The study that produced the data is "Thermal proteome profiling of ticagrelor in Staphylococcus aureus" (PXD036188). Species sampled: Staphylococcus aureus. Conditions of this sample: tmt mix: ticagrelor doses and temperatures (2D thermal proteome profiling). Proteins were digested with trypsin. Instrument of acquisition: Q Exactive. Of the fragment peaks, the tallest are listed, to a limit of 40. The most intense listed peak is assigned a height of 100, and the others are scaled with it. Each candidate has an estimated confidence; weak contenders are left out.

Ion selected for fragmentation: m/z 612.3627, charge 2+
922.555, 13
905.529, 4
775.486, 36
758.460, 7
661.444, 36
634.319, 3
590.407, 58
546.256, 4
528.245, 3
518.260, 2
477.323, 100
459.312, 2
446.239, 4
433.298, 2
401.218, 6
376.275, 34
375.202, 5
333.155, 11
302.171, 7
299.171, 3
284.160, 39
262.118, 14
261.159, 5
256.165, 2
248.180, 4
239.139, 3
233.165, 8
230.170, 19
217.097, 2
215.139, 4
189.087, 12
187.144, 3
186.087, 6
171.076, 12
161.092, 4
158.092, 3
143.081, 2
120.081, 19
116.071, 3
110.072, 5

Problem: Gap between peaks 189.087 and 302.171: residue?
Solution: Observed difference: 113.084. Matching residue: leucine or isoleucine (L/I). Residue mass: 113.084.

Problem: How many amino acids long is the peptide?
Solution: The peptide is 9 residues long.

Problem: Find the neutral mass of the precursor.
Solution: 1222.711 Da, calculated as (m/z − 1.00728) × 2.

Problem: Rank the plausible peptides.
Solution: {"STLFNAITK[+229.1629]": "99%"}

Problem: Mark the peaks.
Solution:
ion	m/z
y1	376.275
y2	477.323
y3	590.407
y4	661.444
y5	775.486
y6	922.555
b2	189.087
b3	302.171
b6	634.319
y2-H2O	459.312
y5-NH3	758.460
y6-NH3	905.529
b2-H2O	171.076
b3-H2O	284.160
b5-NH3	546.256
a2	161.092
NA-CO internal	158.092
NA internal	186.087
TL-CO internal	187.144
TL internal	215.139
LF-CO internal	233.165
LF internal	261.159
FN internal	262.118
NAI internal	299.171
FNA internal	333.155
LFN internal	375.202
LFNA internal	446.239
imm F	120.081
tag ion	230.170